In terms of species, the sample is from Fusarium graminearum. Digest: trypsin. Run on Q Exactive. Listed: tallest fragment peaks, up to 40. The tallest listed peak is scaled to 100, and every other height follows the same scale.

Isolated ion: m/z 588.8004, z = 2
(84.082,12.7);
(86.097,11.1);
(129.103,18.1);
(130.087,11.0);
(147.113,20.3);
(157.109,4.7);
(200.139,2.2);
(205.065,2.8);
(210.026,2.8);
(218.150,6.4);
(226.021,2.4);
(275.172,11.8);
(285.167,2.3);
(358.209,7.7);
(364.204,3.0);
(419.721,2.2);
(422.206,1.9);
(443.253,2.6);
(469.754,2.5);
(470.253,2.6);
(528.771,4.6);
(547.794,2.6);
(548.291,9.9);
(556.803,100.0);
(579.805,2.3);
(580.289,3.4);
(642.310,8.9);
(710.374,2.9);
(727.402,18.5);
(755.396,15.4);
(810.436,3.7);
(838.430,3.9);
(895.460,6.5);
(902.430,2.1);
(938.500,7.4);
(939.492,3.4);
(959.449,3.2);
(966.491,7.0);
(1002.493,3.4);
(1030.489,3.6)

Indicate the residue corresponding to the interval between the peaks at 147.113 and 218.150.
Taking the difference yields 71.037, in agreement with alanine (A), residue mass 71.037.

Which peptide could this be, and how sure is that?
{"RQWGGGIM[Oxidation]GAK": "99%"}

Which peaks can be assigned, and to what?
immonium K-NH3 at 84.08, immonium L/I at 86.10, y1-H2O at 129.10, y1-NH3 at 130.09, y1 at 147.11, y2-H2O at 200.14, y2 at 218.15, y3 at 275.17, b2 at 285.17, y4-CH4SO at 358.21, y4 at 422.21, a3 at 443.25, precursor-CH4SO++ at 556.80, precursor-NH3++ at 580.29, b6 at 642.31, a7 at 727.40, b7 at 755.40, b8-CH4SO at 838.43, b9-CH4SO at 895.46, b8 at 902.43, b9 at 959.45, b10-CH4SO at 966.49, a10 at 1002.49, b10 at 1030.49

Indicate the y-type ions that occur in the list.
y1, y2, y3 and y4.